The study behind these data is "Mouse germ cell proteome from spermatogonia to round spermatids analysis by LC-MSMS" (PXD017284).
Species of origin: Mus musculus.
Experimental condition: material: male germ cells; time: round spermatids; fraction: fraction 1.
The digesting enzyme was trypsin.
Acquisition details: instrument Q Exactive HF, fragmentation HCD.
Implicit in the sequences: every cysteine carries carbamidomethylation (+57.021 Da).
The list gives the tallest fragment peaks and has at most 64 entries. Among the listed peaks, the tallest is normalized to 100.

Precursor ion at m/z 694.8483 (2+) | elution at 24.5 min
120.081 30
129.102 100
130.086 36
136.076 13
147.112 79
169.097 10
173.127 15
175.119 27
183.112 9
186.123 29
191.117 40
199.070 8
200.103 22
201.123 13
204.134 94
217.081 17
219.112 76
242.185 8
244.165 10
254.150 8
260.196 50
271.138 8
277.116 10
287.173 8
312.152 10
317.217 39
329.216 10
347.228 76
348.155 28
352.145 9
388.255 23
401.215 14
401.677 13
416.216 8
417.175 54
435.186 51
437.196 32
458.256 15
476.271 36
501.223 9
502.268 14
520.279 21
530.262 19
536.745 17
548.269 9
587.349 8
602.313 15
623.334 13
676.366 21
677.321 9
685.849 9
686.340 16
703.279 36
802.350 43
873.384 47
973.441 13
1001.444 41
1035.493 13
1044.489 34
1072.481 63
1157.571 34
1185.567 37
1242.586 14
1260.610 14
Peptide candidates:
#1 RQCEEVAQALGK (confidence 99%)
Elemental formula: C56H97N19O20S
Calculated monoisotopic mass: 1387.6878 Da
Precursor error: -4.1 ppm
Matched intensity: 50%
Protein: Galactokinase (Galk1, Q9R0N0)
Location: 241-252
Precursor neutral mass: 1387.682 Da
Annotated peaks:
147.11	y1
204.13	y2
317.22	y3
388.26	y4
587.35	y6
703.28	b5
802.35	b6
401.68	b6++
873.38	b7
437.20	b7++
1001.44	b8
501.22	b8++
1072.48	b9
536.75	b9++
1185.57	b10
1242.59	b11
129.10	y1-H2O
130.09	y1-NH3
186.12	y2-H2O
1044.49	a9
1157.57	a10
685.85	precursor-H2O++
686.34	precursor-NH3++
271.14	int AQA